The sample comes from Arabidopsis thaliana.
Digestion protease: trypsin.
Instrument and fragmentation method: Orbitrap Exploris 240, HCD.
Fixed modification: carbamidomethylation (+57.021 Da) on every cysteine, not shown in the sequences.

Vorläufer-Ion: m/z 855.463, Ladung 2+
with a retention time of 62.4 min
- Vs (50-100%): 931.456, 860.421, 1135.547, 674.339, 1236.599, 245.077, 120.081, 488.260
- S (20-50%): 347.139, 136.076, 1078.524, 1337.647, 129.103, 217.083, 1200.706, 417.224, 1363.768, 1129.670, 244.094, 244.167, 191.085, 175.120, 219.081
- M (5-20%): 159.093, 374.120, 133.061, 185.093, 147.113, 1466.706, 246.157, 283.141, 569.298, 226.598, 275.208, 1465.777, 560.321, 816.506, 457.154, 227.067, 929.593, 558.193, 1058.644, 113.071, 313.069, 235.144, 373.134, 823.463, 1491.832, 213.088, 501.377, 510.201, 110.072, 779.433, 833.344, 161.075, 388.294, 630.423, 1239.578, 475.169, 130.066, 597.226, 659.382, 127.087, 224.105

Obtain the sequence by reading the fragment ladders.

The precursor, m/z 855.463 with charge state 2+, has neutral mass 1708.911 Da.

y ions: C-terminus first, starting mass water plus a proton (19.018):
y1 147.113: +128.095 = K
y2 275.208: +128.095 = K
y3 388.294: +113.086 = L/I
y4 501.377: +113.083 = L/I
y5 630.423: +129.046 = E
y6 816.506: +186.083 = W
y7 929.593: +113.087 = L/I
y8 1058.644: +129.051 = E
y9 1129.670: +71.026 = A
y10 1200.706: +71.036 = A
y11 1363.768: +163.062 = Y
y12 1491.832: +128.064 = Q
Step from the last y ion to MH+: 218.09 = perhaps A + F, or A + M(+15.99), or M + S (order unknown)

b series, read from the N-terminus, beginning at a proton (1.007):
b2 219.081: +218.074 = perhaps A + M(+15.99), or M + S (order unknown)
b3 347.139: +128.058 = Q
b4 510.201: +163.062 = Y

What the steps support is <218.074>QYAAELWELLKK; they leave the rest open. L stands for leucine or isoleucine, which have the same mass.

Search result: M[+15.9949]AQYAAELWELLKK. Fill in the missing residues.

- M[+15.9949]A: calculated 218.073, observed 218.074
Calculated mass 1708.886 Da; observed 1708.911 Da.

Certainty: probable
Ions assigned: 129.103 y1-H2O, 136.076 immonium Y, 147.113 y1, 159.093 immonium W, 191.085 a2, 219.081 b2, 275.208 y2, 283.141 b3-CH4SO, 347.139 b3, 388.294 y3, 501.377 y4, 510.201 b4, 630.423 y5, 816.506 y6, 929.593 y7, 1058.644 y8, 1129.670 y9, 1200.706 y10, 1363.768 y11, 1491.832 y12